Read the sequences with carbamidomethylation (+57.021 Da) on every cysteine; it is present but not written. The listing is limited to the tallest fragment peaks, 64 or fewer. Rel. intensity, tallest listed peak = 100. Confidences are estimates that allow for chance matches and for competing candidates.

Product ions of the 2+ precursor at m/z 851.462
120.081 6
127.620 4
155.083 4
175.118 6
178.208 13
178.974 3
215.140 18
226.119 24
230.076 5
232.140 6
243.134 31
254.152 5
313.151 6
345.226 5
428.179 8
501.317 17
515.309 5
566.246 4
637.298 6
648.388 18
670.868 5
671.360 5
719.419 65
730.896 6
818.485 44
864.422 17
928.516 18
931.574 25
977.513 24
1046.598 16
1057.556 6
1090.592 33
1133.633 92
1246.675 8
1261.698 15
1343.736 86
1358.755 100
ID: LETPQSDLVAFGVLGR 0.99
Mods: none
Share of listed intensity explained: 68%
Bonds covered: 13 of 15
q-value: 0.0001
Protein match: Vanin-like protein 3 (LOC113503224, A0A7E5WJL4)
Neutral mass: 1700.909 Da
Order not fixed by the main ion series: L1-E2, G12-V13
Annotation:
mz,ion
120.081,imm. F
175.118,y1
215.140,a2
226.119,internal PQ
232.140,y2
243.134,b2
313.151,internal PQS
345.226,y3
428.179,internal PQSD
501.317,y5
648.388,y6
670.868,y13-H2O²⁺
671.360,y13-NH3²⁺
719.419,y7
818.485,y8
931.574,y9
1046.598,y10
1133.633,y11
1261.698,y12
1358.755,y13

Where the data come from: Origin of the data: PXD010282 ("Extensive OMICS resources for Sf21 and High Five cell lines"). Species in the dataset: Spodoptera frugiperda and Trichoplusia ni. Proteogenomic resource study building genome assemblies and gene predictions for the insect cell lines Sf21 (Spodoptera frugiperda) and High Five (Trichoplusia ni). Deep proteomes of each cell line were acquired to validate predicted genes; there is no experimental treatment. Experimental condition: strain: High Five; material: cells; extract: tryptic peptides, high pH reversed-phase prefractionated; method: MaxQuant Andromeda peak list, HCD FTMS. Digestion was done with trypsin. Multiply charged fragments may be listed at their singly charged m/z, since the data were charge-deconvoluted.